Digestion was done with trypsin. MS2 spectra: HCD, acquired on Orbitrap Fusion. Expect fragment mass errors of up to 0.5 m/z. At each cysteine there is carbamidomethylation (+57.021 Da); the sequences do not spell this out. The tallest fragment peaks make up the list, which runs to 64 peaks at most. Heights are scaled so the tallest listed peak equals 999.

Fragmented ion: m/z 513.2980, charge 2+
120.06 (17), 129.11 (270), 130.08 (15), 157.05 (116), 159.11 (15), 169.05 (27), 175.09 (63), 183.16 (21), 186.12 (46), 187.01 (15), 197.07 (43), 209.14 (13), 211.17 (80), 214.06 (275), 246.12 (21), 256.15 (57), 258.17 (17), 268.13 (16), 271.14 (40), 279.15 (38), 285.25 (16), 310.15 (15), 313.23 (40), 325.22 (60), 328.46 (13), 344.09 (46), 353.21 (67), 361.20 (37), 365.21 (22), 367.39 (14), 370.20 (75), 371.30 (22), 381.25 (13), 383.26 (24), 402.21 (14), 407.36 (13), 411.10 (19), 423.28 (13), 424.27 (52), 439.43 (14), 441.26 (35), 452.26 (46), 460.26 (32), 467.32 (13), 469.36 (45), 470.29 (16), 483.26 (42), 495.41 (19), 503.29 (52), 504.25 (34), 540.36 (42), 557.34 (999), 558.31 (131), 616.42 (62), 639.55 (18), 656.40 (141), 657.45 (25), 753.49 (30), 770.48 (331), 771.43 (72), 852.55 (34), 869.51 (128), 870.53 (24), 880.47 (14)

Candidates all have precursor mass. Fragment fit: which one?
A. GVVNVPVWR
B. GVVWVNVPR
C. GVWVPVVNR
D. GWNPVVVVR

A, peptide GVVNVPVWR. b and y ions matched in the spectrum: 13 for A, 6 for B, 3 for C and 1 for D.

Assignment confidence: 0.99
Fragment assignments:
  175.09 y1
  361.20 y2
  460.26 y3
  557.34 y4
  279.15 y4^2+
  656.40 y5
  770.48 y6
  869.51 y7
  157.05 b2
  256.15 b3
  370.20 b4
  469.36 b5
  344.09 y2-NH3
  540.36 y4-NH3
  753.49 y6-NH3
  852.55 y7-NH3
  353.21 b4-NH3
  452.26 b5-NH3
  129.11 a2
  441.26 a5
  371.30 b4 13C
  470.29 b5 13C
  558.31 y4 13C
  657.45 y5 13C
  771.43 y6 13C
  870.53 y7 13C